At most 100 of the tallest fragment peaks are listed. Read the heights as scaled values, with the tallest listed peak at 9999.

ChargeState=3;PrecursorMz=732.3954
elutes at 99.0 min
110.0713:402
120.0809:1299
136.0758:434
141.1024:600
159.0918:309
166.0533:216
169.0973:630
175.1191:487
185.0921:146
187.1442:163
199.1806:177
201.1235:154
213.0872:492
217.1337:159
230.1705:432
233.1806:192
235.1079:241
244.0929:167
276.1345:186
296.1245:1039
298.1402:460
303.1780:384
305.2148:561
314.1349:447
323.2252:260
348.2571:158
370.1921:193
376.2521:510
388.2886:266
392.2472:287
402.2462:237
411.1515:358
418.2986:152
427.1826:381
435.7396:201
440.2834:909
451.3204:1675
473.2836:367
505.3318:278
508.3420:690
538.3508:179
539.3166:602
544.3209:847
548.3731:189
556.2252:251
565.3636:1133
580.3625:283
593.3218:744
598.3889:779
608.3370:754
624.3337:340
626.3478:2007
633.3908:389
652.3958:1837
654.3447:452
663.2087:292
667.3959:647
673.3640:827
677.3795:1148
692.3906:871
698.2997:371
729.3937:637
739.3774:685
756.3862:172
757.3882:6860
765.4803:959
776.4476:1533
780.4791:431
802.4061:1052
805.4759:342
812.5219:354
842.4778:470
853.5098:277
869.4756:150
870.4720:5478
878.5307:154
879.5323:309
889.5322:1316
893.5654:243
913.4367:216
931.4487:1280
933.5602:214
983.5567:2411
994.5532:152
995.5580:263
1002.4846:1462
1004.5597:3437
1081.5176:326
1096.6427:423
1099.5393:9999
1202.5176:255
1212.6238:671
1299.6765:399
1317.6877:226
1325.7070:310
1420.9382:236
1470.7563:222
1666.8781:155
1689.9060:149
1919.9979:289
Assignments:
m/z 175.1191: y1 +R
m/z 303.1780: y3 +GA
m/z 402.2462: y4 +V
m/z 473.2836: y5 +A
m/z 544.3209: y6 +A
m/z 673.3640: y7 +E
m/z 802.4061: y8 +E
m/z 931.4487: y9 +E
m/z 1002.4846: y10 +A
m/z 1099.5393: y11 +P
m/z 1212.6238: y12 +L
m/z 1325.7070: y13 +L
m/z 376.2521: b1 +(tmtpro)-A
m/z 539.3166: b2 +Y
m/z 626.3478: b3 +S
m/z 757.3882: b4 +M
m/z 870.4720: b5 +I
m/z 983.5567: b6 +L
m/z 1096.6427: b7 +L
m/z 913.4367: y9-H2O
m/z 608.3370: b3-H2O
m/z 739.3774: b4-H2O
m/z 348.2571: a1
m/z 729.3937: a4
m/z 842.4778: a5
m/z 141.1024: int(PA-CO)
m/z 169.0973: int(PA)
m/z 298.1402: int(PAE)
m/z 427.1826: int(PAEE)
m/z 556.2252: int(PAEEE)
m/z 136.0758: imm(Y)
m/z 305.2148: cleaved tag
Rank 1: (tmtpro)-AYSMILLPAEEEAAVGAR
Confidence: 0.99
Mods: a TMTpro tag on the N-terminus
Chemical formula: C91[13C]7H160N22[15N]2O30S
Share of listed intensity explained: 56%
Bond coverage: 16 of 17
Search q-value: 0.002
Measured neutral mass: 2194.164 Da
Residues the ladder does not order: G16-A17

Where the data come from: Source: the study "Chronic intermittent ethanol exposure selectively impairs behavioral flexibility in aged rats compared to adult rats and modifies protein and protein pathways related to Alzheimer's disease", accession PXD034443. Source organism: Rattus norvegicus. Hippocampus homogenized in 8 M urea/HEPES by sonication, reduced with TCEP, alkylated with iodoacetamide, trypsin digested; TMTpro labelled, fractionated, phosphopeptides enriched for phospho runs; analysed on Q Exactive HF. Recorded for this sample: material: hippocampus; time: young adult (8 weeks old at start); tmt mix: ethanol gavage and water gavage rats; fraction: 2. The protease used was trypsin. Data were collected on Q Exactive HF.